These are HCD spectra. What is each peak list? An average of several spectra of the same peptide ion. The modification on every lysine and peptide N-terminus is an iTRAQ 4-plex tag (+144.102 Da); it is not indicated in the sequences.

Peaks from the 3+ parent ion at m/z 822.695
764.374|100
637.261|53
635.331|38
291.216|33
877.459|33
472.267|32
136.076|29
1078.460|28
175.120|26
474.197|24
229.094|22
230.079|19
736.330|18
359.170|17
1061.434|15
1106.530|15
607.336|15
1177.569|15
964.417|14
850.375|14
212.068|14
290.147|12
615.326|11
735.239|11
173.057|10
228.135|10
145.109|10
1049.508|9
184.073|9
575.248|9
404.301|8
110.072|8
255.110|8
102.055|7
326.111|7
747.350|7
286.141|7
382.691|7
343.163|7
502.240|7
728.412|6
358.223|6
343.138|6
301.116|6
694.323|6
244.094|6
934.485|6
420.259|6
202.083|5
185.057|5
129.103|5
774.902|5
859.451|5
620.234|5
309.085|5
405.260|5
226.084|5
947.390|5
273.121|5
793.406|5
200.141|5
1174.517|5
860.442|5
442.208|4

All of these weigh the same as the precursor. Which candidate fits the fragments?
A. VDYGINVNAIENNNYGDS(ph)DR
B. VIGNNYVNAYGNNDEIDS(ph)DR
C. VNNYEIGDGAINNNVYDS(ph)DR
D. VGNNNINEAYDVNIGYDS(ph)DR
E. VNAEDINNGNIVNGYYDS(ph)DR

Select C (VNNYEIGDGAINNNVYDS(ph)DR).

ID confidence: confident
Fragment matches:
102.055 imm. E
136.076 imm. Y
145.109 tag ion
173.057 int GD
175.120 y1
200.141 int IN-CO
228.135 int IN
229.094 int NN
230.079 int GDG
244.094 int DGA
273.121 y2-NH3
286.141 int IGD
290.147 y2
301.116 int GDGA
343.138 int NNN
343.163 int IGDG
358.223 b2
359.170 y3-H3PO4
442.208 int NNNV
472.267 b3
474.197 y4-H3PO4
607.336 a4
635.331 b4
637.261 y5-H3PO4
735.239 y5
736.330 y6-H3PO4
747.350 b5-NH3
764.374 b5
850.375 y7-H3PO4
859.451 b6-H2O
860.442 b6-H2O isotope
877.459 b6
934.485 b7
964.417 y8-H3PO4
1049.508 b8
1078.460 y9-H3PO4
1106.530 b9
1177.569 b10